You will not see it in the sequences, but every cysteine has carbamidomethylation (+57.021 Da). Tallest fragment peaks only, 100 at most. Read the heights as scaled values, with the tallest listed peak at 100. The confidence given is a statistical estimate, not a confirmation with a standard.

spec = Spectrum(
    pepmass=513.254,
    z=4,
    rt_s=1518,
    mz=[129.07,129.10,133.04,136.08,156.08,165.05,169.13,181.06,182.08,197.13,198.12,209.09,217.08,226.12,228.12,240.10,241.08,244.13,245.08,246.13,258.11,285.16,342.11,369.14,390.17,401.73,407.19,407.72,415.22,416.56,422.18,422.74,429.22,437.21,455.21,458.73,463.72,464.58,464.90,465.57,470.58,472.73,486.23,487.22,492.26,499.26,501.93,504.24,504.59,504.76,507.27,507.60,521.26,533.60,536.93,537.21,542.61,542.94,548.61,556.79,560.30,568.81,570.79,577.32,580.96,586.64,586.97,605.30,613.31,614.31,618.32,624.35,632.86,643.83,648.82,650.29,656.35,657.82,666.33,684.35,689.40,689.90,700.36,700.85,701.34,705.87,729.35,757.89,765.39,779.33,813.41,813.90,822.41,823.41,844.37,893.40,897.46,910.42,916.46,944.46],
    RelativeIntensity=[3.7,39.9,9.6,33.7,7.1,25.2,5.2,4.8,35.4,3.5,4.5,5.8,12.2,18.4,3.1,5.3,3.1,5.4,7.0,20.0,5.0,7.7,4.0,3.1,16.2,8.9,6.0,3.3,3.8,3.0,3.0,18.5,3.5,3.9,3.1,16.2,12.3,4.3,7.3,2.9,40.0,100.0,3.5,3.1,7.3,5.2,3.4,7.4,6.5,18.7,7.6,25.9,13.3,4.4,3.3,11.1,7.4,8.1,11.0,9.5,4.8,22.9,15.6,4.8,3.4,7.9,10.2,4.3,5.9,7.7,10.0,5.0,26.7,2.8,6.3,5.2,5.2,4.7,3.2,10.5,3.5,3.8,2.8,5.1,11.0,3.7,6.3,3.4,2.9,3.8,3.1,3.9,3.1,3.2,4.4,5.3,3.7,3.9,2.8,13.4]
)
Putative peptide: DKSNQRGSAPVSSKSNPQY (98%)
Modifications: none
Explained intensity: 36%
Bonds covered: 11 of 18
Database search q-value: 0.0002
From protein: Protein PRRC2C-like (LOC113493000, A0A7E5VE28)
Residues the ladder does not order: D1-K2, S3-S8, K14-S15
Identified fragments:
y1	182.08
y3	407.19
y8	910.42
b2	244.13
b8++	437.21
b9	944.46
b9++	472.73
b10++	521.26
b11++	570.79
b12++	614.31
b13++	657.82
b15++	765.39
b16++	822.41
b16+++	548.61
b17+++	580.96
y3-NH3	390.17
y8-NH3	893.40
b2-H2O	226.12
b9-H2O++	463.72
b12-H2O++	605.30
b13-H2O++	648.82
b16-H2O++	813.41
b16-NH3++	813.90
a9	916.46
imm(Y)	136.08

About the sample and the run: The sample derives from Trichoplusia ni. Sample details: strain: High Five cells; material: purified recombinant human UBR4/KCMF1/CALM1 complex with copurified insect proteins; extract: HisTrap affinity and size-exclusion purification. Protease for the digest: Asp-N. The instrument was Orbitrap Exploris 480, and the fragmentation method was HCD.